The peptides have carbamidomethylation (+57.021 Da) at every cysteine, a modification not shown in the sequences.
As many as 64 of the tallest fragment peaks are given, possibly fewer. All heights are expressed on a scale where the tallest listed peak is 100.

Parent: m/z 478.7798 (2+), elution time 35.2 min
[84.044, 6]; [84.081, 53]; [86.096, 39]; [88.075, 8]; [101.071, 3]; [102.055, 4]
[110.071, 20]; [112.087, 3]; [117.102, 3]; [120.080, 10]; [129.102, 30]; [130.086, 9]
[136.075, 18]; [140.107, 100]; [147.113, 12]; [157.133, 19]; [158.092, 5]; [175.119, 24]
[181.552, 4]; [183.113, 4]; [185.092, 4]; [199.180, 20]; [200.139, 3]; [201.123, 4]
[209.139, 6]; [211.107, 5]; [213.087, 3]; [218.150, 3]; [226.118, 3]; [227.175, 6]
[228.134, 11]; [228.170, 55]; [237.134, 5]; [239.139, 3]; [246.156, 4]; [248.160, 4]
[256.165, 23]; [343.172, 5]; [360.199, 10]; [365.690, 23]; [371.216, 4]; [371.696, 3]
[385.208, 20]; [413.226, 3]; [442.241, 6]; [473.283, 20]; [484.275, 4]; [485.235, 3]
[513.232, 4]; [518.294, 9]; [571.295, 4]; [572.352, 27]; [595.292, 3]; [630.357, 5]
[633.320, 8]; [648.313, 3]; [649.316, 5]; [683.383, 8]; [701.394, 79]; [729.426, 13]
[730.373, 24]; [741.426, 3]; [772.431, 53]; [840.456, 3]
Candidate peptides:
1. K[Propionyl]AEVINAR | probable, 85%
Theoretical neutral mass: 955.5451 Da
Bonds covered: 7 of 7
Peak assignments: 84.044 is imm. E-H2O, 86.096 is imm. L/I, 102.055 is imm. E, 112.087 is imm. R-NH3, 157.133 is a1+, 158.092 is y1-NH3+, 175.119 is y1+, 200.139 is int(IN-CO), 228.134 is int(IN), 228.170 is a2+, 239.139 is b2-NH3+, 246.156 is y2+, 256.165 is b2+, 343.172 is y3-NH3+, 360.199 is y3+, 385.208 is b3+, 473.283 is y4+, 484.275 is b4+, 572.352 is y5+, 683.383 is y6-H2O+, 701.394 is y6+, 772.431 is y7+

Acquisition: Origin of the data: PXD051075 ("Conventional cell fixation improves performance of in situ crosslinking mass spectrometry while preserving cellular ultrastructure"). The study covers Escherichia coli and Homo sapiens. Experimental condition: strain: A549; material: cells; treatment: 4% formaldehyde fixation; dose: 1 mM labeling reagent; time: 30 min labeling; medium: Ham's F-12K with 10% FBS. The protease here was trypsin. Fragment spectra were generated by HCD and measured on Orbitrap Eclipse.